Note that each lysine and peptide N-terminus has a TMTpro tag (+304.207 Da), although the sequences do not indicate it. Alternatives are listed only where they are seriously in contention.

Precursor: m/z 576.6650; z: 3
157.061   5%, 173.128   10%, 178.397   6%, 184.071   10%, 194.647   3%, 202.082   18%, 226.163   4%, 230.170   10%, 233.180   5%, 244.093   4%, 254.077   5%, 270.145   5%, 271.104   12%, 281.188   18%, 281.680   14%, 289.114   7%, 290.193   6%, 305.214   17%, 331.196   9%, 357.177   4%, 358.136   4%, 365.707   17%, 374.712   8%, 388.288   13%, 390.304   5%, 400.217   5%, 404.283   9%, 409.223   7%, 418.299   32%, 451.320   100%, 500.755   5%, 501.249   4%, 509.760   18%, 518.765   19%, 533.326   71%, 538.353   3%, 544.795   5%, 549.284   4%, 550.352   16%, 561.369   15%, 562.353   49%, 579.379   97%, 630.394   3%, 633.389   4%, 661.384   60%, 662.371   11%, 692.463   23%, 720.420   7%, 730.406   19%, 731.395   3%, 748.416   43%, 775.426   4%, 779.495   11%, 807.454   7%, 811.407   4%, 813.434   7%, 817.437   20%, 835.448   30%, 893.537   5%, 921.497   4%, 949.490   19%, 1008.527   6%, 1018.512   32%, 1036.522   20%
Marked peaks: SN-H2O internal 184.071 | SN internal 202.082 | y1^2 226.163 | DQ internal 244.093 | SSN-H2O internal 271.104 | y2-NH3^2 281.680 | SSN internal 289.114 | y2^2 290.193 | cleaved tag 305.214 | a1 390.304 | b1 418.299 | y1 451.320 | b2 533.326 | y2-H2O 561.369 | y2-NH3 562.353 | y2 579.379 | a3 633.389 | b3 661.384 | y3 692.463 | a4 720.420 | b4-H2O 730.406 | b4-NH3 731.395 | b4 748.416 | y4 779.495 | a5 807.454 | b5-H2O 817.437 | b5 835.448 | y5 893.537 | a6 921.497 | b6 949.490 | a7 1008.527 | b7-H2O 1018.512 | b7 1036.522
Likeliest peptide: LDQSSNSLQK (confidence 0.99)
Molecular formula: C61[13C]14H128N16[15N]4O25
Calculated monoisotopic mass: 1726.9711 Da
Precursor error: +1.2 ppm
Cleavages seen: 9 of 9
Protein match: ADP-ribosylation factor GTPase-activating protein effector protein 2 (AGE2, P40529)
Taxon: Saccharomyces cerevisiae

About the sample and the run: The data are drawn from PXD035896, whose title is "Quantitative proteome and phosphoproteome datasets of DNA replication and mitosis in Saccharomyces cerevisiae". The sample originates from Saccharomyces cerevisiae. The sample: strain: W303; material: cells; genotype: wild type; medium: YEPD (yeast extract, peptone, glucose); method: TMT isobaric labelling. Protein digestion was performed with trypsin. Fragmentation | HCD.